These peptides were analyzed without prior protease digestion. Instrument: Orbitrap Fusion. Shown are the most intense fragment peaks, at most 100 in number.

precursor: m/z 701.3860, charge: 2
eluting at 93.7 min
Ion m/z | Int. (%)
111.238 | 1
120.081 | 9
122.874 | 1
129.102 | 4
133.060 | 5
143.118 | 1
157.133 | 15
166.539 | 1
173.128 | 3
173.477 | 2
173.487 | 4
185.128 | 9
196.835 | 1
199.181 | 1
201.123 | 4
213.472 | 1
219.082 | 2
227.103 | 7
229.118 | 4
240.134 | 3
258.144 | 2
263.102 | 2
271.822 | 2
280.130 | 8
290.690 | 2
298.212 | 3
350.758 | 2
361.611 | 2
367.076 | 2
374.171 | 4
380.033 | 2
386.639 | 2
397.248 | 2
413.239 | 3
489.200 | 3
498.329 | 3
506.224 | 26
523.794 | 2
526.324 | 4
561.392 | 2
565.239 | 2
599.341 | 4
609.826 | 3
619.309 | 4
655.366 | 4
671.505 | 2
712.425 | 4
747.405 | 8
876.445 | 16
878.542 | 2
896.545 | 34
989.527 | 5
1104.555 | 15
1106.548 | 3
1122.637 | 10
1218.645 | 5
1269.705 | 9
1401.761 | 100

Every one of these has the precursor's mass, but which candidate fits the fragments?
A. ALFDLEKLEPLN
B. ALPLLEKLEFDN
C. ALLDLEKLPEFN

Answer: C

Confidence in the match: almost certain, 99%
Fragment annotation:
133.060 → y1
280.130 → y2
506.224 → y4
619.309 → y5
747.405 → y6
876.445 → y7
989.527 → y8
1104.555 → y9
185.128 → b2
298.212 → b3
413.239 → b4
526.324 → b5
655.366 → b6
896.545 → b8
1122.637 → b10
1269.705 → b11
263.102 → y2-17
489.200 → y4-17
878.542 → b8-18
157.133 → a2
498.329 → a5
1401.761 → prec
201.123 → int LD-28
227.103 → int PE
229.118 → int LD
240.134 → int EK-18
258.144 → int EK
374.171 → int PEF
120.081 → Imm-F